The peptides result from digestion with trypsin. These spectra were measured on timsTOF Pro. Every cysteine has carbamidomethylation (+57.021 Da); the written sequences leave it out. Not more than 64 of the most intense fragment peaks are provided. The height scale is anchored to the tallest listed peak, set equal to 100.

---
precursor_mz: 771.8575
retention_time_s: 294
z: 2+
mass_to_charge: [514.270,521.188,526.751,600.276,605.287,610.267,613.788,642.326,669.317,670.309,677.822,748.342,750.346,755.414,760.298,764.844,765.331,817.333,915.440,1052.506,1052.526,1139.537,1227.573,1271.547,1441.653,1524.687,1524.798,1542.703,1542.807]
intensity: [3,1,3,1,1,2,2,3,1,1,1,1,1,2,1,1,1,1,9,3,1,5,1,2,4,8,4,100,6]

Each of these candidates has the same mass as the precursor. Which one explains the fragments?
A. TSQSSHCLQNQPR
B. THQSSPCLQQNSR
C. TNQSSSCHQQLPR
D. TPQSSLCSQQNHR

A fits best.

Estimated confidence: high
Ions assigned: 514.27 -> y4, 642.33 -> y5, 755.41 -> y6, 915.44 -> y7, 1052.51 -> y8, 526.75 -> y8++, 1139.54 -> y9, 613.79 -> y10++, 677.82 -> y11++, 1441.65 -> y12, 1271.55 -> b11, 605.29 -> y10-NH3++, 669.32 -> y11-NH3++, 610.27 -> b6-H2O, 1542.70 -> p